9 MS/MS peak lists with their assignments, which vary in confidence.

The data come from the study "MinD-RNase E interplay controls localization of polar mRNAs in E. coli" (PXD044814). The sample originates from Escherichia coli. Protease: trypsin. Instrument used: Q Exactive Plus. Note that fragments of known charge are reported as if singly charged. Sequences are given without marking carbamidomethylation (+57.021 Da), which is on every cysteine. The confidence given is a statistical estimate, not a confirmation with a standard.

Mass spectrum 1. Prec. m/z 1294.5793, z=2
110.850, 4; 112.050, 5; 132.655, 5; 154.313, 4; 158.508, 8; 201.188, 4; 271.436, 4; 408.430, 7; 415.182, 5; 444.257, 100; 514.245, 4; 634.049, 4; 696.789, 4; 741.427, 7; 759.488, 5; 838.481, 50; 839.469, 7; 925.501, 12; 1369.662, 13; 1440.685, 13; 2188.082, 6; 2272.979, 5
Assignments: y4 444.257, y7 +PSI 741.427, y8 +P 838.481, y9 +S 925.501, y13 1369.662, y14 +A 1440.685, b4 415.182, b5 +V 514.245
Possible identities:
1) DLGEVSGDSCQASNQDSPPSIPTAR, probability 90%
Elemental formula: C103H166N32O44S
Matched intensity: 74%
Cleavages seen: 8 of 24

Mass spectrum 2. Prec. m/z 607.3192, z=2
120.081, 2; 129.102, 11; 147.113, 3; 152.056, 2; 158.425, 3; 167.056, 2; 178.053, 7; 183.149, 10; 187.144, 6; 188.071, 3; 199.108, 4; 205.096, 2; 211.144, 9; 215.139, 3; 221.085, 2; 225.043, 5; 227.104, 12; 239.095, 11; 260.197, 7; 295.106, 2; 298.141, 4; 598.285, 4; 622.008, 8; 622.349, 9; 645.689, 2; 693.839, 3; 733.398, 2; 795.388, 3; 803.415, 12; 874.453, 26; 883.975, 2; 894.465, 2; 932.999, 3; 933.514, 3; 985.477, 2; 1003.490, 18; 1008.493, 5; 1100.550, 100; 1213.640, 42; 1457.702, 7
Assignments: y1 +K 147.113, y2 +L 260.197, y7 803.415, y8 +A 874.453, y9 +E 1003.490, y10 +P 1100.550, b2 +LP 211.144, y1-H2O 129.102, y9-H2O 985.477, a2 183.149, internal PE-CO 199.108, internal PE 227.104, internal PEA 298.141
Possible identities:
1) LPEAGEDLELK, probability 99%
Elemental formula: C53H88N12O20
Matched intensity: 60%
Cleavages seen: 6 of 10

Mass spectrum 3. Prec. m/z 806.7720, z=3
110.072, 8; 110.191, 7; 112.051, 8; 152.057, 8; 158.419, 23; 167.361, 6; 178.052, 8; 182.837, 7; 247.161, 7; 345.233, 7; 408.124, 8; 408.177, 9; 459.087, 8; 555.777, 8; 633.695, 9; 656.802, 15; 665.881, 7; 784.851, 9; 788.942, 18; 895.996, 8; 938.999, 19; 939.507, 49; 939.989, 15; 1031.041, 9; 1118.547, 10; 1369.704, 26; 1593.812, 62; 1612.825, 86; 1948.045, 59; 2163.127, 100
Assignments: y17 2+ 938.999, y18 +A 1948.045, y20 +SQ 2163.127
Possible identities:
1) AAISQASDVAALDNVRVEYLGKK, probability 60%
2) another sequence or form, probability 40%

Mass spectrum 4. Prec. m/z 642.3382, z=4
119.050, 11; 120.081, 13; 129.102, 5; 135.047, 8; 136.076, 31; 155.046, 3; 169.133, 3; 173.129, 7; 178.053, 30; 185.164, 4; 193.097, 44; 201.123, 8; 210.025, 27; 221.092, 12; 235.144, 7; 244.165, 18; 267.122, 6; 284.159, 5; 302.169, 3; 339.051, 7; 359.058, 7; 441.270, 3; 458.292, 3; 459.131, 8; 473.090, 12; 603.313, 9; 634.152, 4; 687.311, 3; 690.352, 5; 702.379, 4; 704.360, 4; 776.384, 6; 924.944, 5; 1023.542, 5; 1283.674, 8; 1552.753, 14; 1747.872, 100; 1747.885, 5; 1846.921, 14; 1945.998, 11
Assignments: y2 +PK 244.165, y4 +TL 458.292, y14 2+ 776.384, y16 +PV 1747.872, y17 +V 1846.921, y18 +V 1945.998, b2 +GY 221.092, y1-H2O 129.102, y4-NH3 441.270, b6-H2O 603.313, b7-H2O 702.379, a2 193.097, parent 2+ 1283.674, internal SL-CO 173.129, internal SL 201.123, internal TSL-H2O 284.159, internal TSL 302.169, F immonium 120.081, Y immonium 136.076
Possible identities:
1) GYTSLVVVPVGHHSVEDFNATLPK, probability 90%
Elemental formula: C117H180N30O35
Matched intensity: 64%
Cleavages seen: 7 of 23

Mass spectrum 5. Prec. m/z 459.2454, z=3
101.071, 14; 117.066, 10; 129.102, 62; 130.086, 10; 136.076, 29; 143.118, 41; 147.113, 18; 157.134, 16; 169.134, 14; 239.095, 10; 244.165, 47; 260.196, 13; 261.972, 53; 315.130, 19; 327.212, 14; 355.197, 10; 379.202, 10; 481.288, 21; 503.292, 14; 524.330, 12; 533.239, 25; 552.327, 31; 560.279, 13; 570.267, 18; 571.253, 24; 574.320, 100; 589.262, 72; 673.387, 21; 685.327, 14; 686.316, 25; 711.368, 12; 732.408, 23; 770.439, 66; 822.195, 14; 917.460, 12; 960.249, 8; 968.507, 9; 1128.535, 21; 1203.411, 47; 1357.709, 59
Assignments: y1 +K 147.113, y2 +L 260.196, y5 +DAQ 574.320, y6 +V 673.387, y7 +P 770.439, b3 +QDA 315.130, y1-H2O 129.102, y1-NH3 130.086, b5-NH3 589.262, b6-H2O 685.327, b6-NH3 686.316, a1 101.071, Y immonium 136.076
Possible identities:
1) QDAKYPVDAQLK, probability 99%
Elemental formula: C61H98N16O20
Matched intensity: 44%
Cleavages seen: 6 of 11

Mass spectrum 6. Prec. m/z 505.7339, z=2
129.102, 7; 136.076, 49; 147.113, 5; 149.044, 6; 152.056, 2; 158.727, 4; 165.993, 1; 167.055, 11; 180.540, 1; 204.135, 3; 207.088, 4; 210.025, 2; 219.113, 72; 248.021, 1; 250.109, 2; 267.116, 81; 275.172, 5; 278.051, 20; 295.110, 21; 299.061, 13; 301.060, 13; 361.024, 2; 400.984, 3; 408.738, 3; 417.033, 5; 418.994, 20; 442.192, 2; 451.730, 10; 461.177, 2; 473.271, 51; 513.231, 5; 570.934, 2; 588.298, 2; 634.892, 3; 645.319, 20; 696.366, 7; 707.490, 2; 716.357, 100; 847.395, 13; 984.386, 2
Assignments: y1 +K 147.113, y2 +G 204.135, y3 +A 275.172, y5 +PT 473.271, y6 +D 588.298, y7 +G 645.319, y8 +A 716.357, y9 +M 847.395, b2 +YM 295.110, y1-H2O 129.102, a2 267.116, Y immonium 136.076
Possible identities:
1) YMAGDPTAGK, probability 99%
Elemental formula: C43H67N11O15S
Matched intensity: 62%
Cleavages seen: 8 of 9

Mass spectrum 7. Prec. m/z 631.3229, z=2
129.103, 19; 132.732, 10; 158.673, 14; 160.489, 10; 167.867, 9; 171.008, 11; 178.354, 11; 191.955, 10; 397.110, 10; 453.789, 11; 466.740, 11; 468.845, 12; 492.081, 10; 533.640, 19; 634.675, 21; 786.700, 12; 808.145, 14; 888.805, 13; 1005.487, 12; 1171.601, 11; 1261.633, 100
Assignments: y9 1005.487, parent 1261.633
Possible identities:
1) KQEEAISEATR, probability 60%
2) another sequence or form, probability 40%

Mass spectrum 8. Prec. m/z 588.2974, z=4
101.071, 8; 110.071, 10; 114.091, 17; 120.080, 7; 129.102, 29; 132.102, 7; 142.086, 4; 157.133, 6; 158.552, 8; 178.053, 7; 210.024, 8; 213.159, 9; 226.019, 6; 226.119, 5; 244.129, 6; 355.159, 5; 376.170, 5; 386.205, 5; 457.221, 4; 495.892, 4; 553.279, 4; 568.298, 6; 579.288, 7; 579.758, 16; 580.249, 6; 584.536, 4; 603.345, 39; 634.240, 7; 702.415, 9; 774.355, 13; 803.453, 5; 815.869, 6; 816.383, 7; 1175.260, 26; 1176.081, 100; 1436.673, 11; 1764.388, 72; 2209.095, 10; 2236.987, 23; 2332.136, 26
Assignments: y5 603.345, y6 +V 702.415, y7 +T 803.453, y10 2+ +GFQ 568.298, y19 2209.095, b1 +(ac)-V 142.086, b13 2+ 774.355, y1-H2O 129.102, y3-H2O 386.205, b8-H2O 2+ 457.221, b14-H2O 2+ 815.869, b14-NH3 2+ 816.383, a1 114.091, Q immonium 101.071, H immonium 110.071, F immonium 120.080
Possible identities:
1) (ac)-VDKSQETTHFGFQTVAKEQK, probability 90%
Elemental formula: C103H160N28O35
Matched intensity: 32%
Cleavages seen: 5 of 19

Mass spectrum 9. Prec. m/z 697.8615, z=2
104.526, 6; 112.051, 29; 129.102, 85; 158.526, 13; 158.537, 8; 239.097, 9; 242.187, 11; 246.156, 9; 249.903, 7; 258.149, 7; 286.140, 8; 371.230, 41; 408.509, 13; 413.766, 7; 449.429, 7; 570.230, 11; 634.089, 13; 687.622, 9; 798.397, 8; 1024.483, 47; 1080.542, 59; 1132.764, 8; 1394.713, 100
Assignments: y9 1024.483, b2 +LK 242.187, b3 +E 371.230, b7 798.397, y1-H2O 129.102, parent 1394.713
Possible identities:
1) LKEPENSSIYSK, probability 90%
Elemental formula: C61H99N15O22
Matched intensity: 57%
Cleavages seen: 3 of 11